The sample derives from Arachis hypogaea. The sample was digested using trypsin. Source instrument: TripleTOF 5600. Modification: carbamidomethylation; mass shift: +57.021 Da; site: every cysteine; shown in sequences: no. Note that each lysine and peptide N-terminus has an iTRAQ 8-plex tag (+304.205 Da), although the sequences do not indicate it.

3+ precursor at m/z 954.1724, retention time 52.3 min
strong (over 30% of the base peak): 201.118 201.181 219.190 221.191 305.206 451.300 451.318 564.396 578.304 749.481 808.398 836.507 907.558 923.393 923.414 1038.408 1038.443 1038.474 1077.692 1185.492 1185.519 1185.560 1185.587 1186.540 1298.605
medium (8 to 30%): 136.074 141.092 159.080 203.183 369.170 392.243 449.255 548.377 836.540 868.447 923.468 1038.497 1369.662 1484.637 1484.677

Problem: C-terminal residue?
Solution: K = lysine.

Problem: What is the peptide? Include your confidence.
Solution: SGETEDN(deam)FIADLSVGLASGQIK
Estimated confidence: secure, 99%

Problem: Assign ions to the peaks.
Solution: y(1)+ 451.32; y(2)+ 564.40; y(4)+ 749.48; y(5)+ 836.51; y(6)+ 907.56; b(1)+ 392.24; b(3)+ 578.30; b(5)+ 808.40; b(6)+ 923.41; b(7)+ 1038.44; b(8)+ 1185.52; b(9)+ 1298.61; b(10)+ 1369.66; b(11)+ 1484.68

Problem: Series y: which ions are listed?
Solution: y1, y2, y4, y5 and y6.

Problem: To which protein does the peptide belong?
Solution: phosphopyruvate hydratase (Ahy_B10g105156, A0A444X7E6), residues 433 to 454; number of other genes with the same peptide: 1.

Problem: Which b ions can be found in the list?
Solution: b1, b3, b5, b6, b7, b8, b9, b10 and b11.

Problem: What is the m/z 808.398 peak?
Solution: The peak at m/z 808.398 is assigned to b(5)+, which represents the first 5 residues (SGETE), charge 1+.